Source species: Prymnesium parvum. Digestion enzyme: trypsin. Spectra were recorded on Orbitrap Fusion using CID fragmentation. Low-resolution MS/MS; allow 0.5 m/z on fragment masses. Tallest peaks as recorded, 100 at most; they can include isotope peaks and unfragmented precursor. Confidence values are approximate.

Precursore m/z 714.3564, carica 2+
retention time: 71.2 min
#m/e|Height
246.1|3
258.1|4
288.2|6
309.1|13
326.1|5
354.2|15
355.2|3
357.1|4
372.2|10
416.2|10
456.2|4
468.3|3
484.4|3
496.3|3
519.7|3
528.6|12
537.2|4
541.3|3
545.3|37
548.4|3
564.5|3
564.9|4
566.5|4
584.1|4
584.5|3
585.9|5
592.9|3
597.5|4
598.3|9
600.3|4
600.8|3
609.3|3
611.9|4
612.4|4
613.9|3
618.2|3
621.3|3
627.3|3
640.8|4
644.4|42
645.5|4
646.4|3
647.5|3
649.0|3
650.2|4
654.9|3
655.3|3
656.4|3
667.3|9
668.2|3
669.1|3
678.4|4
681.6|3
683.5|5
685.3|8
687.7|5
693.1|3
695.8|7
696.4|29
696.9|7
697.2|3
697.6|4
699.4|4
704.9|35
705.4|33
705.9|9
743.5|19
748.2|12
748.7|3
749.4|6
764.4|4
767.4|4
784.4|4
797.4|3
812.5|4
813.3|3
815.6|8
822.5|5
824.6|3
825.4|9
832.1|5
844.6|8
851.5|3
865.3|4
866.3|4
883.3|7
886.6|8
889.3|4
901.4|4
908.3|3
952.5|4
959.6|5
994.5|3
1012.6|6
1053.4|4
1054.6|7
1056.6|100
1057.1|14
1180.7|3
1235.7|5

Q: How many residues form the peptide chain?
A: Peptide length = 13 residues.

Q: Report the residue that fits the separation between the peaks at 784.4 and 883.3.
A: Taking the difference yields 98.9, in agreement with valine (V), residue mass 99.1.

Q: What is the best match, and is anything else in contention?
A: EGANPDTVVEQLR
How sure: 99%

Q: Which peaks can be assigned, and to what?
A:
  288.2 y2
  416.2 y3
  545.3 y4
  644.4 y5
  743.5 y6
  1056.6 y9
  528.6 y9^2+
  258.1 b3
  372.2 b4
  685.3 b7
  784.4 b8
  883.3 b9
  1012.6 b10
  627.3 y5-NH3
  354.2 b4-H2O
  667.3 b7-H2O
  767.4 b8-NH3
  865.3 b9-H2O
  994.5 b10-H2O
  704.9 p-H2O^2+
  645.5 y5 13C

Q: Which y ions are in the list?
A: y2, y3, y4, y5, y6 and y9.

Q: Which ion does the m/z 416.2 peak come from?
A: m/z 416.2 is labelled y3, which refers to the last 3 residues (QLR), charge 1+.